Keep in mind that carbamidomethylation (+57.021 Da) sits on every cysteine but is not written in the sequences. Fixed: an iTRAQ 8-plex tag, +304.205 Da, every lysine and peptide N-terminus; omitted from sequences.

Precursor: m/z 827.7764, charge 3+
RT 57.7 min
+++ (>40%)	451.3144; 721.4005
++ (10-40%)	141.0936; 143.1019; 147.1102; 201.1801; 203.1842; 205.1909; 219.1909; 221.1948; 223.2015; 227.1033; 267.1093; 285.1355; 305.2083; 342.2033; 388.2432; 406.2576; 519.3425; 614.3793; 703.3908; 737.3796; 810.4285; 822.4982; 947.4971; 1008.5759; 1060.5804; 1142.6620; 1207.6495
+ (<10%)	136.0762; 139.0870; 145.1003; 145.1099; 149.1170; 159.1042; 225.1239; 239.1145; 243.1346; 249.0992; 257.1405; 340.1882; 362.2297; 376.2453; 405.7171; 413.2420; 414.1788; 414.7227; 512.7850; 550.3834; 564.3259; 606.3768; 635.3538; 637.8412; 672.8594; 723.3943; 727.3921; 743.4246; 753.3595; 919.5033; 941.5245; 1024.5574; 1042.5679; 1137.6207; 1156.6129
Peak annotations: 451.31: y(1) +K; 550.38: y(2) +V; 822.50: y(5) +TGN; 1008.58: y(6) +W; 1137.62: y(7) +E; 637.84: y(8)++ +H; 406.26: b(1) +T; 519.34: b(2) +L; 606.38: b(3) +S; 721.40: b(4) +D; 947.50: b(6) +PE; 1060.58: b(7) +L; 1207.65: b(8) +F; 672.86: b(9)++ +H; 737.38: b(10)++ +E; 703.39: b(4)-H2O; 1042.57: b(7)-H2O; 919.50: a(6); 225.12: internal EL-H2O; 227.10: internal PE; 239.11: internal HE-CO; 243.13: internal EL; 249.10: internal HE-H2O; 257.14: internal FH-CO; 267.11: internal HE; 285.14: internal FH; 340.19: internal PEL; 414.18: internal FHE; 753.36: internal PELFHE
Possible sequences:
1) TLSDPELFHEWTGNVK: very high
Precursor mass error: -3.5 ppm; Explained intensity: 54%; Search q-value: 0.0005; Residues whose order the peaks leave open: P5-E6, T12-N14

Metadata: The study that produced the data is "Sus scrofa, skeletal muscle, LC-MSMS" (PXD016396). This sample is of Sus scrofa domesticus origin. Muscle lysed in SDS/urea buffer with PMSF, reduced with TCEP, alkylated with iodoacetamide, trypsin digested, iTRAQ 8-plex labelled, pooled and fractionated; nano-LC-MS/MS on an Orbitrap instrument. Sample conditions: run type: fraction series; strain: Duroc x Landrace x Large White crossbred; material: longissimus dorsi skeletal muscle; multiplexed diets: control (1.31% lysine), lysine deficiency (0.83% lysine), lysine rescue, pooled reference; fraction: 14. Peptides were generated by digestion with trypsin. Instrument = Orbitrap Fusion; fragmentation = HCD.